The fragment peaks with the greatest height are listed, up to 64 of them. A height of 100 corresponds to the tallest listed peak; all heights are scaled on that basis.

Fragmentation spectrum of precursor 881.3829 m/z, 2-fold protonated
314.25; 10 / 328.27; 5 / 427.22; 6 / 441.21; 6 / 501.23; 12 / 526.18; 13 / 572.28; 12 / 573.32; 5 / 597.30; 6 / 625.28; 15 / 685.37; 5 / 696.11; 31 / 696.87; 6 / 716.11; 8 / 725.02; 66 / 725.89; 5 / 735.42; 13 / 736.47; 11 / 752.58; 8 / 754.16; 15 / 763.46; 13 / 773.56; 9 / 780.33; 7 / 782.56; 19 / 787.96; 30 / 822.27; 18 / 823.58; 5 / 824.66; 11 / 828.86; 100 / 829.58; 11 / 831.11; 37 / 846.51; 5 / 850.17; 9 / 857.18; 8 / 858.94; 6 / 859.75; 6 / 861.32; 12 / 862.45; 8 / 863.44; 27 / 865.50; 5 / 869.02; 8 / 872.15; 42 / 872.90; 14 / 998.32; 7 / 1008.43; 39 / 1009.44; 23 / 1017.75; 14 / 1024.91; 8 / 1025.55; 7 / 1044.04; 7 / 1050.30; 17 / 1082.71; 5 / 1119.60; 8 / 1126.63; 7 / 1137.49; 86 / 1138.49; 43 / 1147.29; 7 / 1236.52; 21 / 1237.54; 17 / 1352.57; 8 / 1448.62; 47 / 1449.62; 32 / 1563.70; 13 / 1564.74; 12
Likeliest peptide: TPDPDVEEGSYAYYR
Match confidence: very strong
Close rivals: none close
Modifications: none
Elemental formula: C78H108N18O29
Precursor mass error: -1.0 ppm
Intensity explained: 56%
Neutral mass: 1760.751 Da
Peak assignments: b3 = 314.25, y3 = 501.23, b5 = 526.18, y4 = 572.28, y4 isotope = 573.32, a6 = 597.30, b6 = 625.28, y12^2+ = 725.02, y5 = 735.42, y13-H2O^2+ = 773.56, y13^2+ = 782.56, y6 = 822.27, y14^2+ = 831.11, y7-H2O = 861.32, b8-H2O = 865.50, parent-H2O^2+ = 872.15, y8 = 1008.43, y9-H2O = 1119.60, y9 = 1137.49, y9 isotope = 1138.49, y10 = 1236.52, y10 isotope = 1237.54, y12 = 1448.62, y12 isotope = 1449.62, y13 = 1563.70, y13 isotope = 1564.74

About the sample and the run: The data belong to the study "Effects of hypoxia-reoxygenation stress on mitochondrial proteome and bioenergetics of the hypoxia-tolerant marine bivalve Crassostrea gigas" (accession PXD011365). The sample comes from Magallana gigas. Sample details: material: gill mitochondria; extract: phosphoprotein-enriched mitochondrial proteins. Protein cleavage by trypsin. Expect fragment mass errors of up to 0.5 m/z.